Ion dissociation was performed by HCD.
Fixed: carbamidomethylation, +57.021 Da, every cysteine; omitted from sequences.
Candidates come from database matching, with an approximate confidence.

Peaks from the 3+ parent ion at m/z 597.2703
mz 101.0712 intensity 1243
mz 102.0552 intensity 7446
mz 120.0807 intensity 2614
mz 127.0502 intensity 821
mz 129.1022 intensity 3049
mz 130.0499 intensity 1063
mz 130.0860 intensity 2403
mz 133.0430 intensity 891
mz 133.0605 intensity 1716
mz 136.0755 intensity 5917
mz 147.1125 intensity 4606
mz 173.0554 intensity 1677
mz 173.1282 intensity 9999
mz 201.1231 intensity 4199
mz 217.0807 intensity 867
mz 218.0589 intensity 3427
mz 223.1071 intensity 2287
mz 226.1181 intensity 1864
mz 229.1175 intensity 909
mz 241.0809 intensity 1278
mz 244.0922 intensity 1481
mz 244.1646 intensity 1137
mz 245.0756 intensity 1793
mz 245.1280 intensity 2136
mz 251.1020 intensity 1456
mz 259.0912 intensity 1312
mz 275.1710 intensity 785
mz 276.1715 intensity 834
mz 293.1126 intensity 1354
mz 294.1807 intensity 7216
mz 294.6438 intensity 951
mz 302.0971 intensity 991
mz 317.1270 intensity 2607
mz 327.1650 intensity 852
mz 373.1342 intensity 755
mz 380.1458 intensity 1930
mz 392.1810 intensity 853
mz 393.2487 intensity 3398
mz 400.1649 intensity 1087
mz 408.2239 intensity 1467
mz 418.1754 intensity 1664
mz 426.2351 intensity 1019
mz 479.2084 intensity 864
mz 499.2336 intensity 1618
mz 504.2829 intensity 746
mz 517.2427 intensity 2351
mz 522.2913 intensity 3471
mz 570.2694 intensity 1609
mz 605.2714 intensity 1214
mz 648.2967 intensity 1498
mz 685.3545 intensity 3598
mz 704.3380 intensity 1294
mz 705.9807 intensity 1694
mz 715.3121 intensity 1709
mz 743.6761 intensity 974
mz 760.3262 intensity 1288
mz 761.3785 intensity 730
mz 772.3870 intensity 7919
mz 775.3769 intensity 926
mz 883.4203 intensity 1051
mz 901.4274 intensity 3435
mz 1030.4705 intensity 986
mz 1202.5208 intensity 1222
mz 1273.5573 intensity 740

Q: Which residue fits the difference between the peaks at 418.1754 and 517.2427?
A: Gap 99.0673: valine (V), residue mass 99.0684.

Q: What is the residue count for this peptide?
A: Residues: 16.

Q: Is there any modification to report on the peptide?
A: The answer is no.

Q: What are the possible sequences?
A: TVGCVAGDEESYEVFK
Match confidence: secure

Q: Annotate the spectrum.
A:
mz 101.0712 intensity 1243 [unknown]
mz 102.0552 intensity 7446 [Imm-E]
mz 120.0807 intensity 2614 [Imm-F]
mz 127.0502 intensity 821 [unknown]
mz 129.1022 intensity 3049 [y1-H2O+]
mz 130.0499 intensity 1063 [unknown]
mz 130.0860 intensity 2403 [y1-NH3+]
mz 133.0430 intensity 891 [Imm-C(cam)]
mz 133.0605 intensity 1716 [unknown]
mz 136.0755 intensity 5917 [Imm-Y]
mz 147.1125 intensity 4606 [y1+]
mz 173.0554 intensity 1677 [GD internal]
mz 173.1282 intensity 9999 [a2+]
mz 201.1231 intensity 4199 [b2+]
mz 217.0807 intensity 867 [ES internal]
mz 218.0589 intensity 3427 [GC internal]
mz 223.1071 intensity 2287 [SY-CO internal]
mz 226.1181 intensity 1864 [unknown]
mz 229.1175 intensity 909 [EV internal]
mz 241.0809 intensity 1278 [EE-H2O internal]
mz 244.0922 intensity 1481 [AGD internal]
mz 244.1646 intensity 1137 [unknown]
mz 245.0756 intensity 1793 [DE internal]
mz 245.1280 intensity 2136 [unknown]
mz 251.1020 intensity 1456 [SY internal]
mz 259.0912 intensity 1312 [EE internal]
mz 275.1710 intensity 785 [unknown]
mz 276.1715 intensity 834 [y2-H2O+]
mz 293.1126 intensity 1354 [YE internal]
mz 294.1807 intensity 7216 [y2+]
mz 294.6438 intensity 951 [unknown]
mz 302.0971 intensity 991 [GDE internal]
mz 317.1270 intensity 2607 [VGC internal]
mz 327.1650 intensity 852 [unknown]
mz 373.1342 intensity 755 [AGDE internal]
mz 380.1458 intensity 1930 [ESY internal]
mz 392.1810 intensity 853 [YEV internal]
mz 393.2487 intensity 3398 [y3+]
mz 400.1649 intensity 1087 [b4-H2O+]
mz 408.2239 intensity 1467 [unknown]
mz 418.1754 intensity 1664 [b4+]
mz 426.2351 intensity 1019 [unknown]
mz 479.2084 intensity 864 [unknown]
mz 499.2336 intensity 1618 [b5-H2O+]
mz 504.2829 intensity 746 [y4-H2O+]
mz 517.2427 intensity 2351 [b5+]
mz 522.2913 intensity 3471 [y4+]
mz 570.2694 intensity 1609 [b6-H2O+]
mz 605.2714 intensity 1214 [unknown]
mz 648.2967 intensity 1498 [unknown]
mz 685.3545 intensity 3598 [y5+]
mz 704.3380 intensity 1294 [unknown]
mz 705.9807 intensity 1694 [unknown]
mz 715.3121 intensity 1709 [unknown]
mz 743.6761 intensity 974 [unknown]
mz 760.3262 intensity 1288 [b8+]
mz 761.3785 intensity 730 [unknown]
mz 772.3870 intensity 7919 [y6+]
mz 775.3769 intensity 926 [unknown]
mz 883.4203 intensity 1051 [y7-H2O+]
mz 901.4274 intensity 3435 [y7+]
mz 1030.4705 intensity 986 [y8+]
mz 1202.5208 intensity 1222 [y10+]
mz 1273.5573 intensity 740 [y11+]